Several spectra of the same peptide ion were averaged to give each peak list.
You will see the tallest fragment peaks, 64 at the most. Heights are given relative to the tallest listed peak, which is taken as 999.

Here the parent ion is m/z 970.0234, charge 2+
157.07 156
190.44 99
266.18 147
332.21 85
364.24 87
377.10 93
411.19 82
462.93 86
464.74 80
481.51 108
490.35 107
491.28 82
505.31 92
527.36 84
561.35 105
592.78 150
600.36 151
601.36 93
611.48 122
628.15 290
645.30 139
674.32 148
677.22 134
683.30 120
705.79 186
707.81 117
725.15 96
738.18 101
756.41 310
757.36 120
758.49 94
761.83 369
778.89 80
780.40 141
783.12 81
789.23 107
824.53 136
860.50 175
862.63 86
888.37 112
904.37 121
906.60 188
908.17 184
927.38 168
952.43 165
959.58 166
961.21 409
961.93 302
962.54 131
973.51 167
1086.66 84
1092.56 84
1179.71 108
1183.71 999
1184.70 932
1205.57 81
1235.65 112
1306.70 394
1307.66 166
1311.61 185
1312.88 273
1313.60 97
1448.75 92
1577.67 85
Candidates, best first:
1. FSQQHQPLLVSLESLGR (high)
Formula: C86H139N25O26 | Monoisotopic mass: 1938.0323 Da | Species: Escherichia coli | Order taken from the database: F1-Q4, V10-S11, E13-R17
Explained peaks: y1-H2O 157.07 | y5 561.35 | a5 600.36 | b5 628.15 | y6 674.32 | y13(2+) 725.15 | b6-H2O 738.18 | b6 756.41 | b6 M+1 757.36 | y8 860.50 | precursor-H2O(2+) 961.21 | precursor-NH3(2+) 961.93 | y9 973.51 | y10 1086.66 | y11 1183.71 | y11 M+1 1184.70 | y12 1311.61 | y13 1448.75 | b14-NH3 1577.67

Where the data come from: Taxonomy: Escherichia coli. Which fragmentation method? HCD. Fragments were measured at unit resolution, so match them within 0.5 m/z.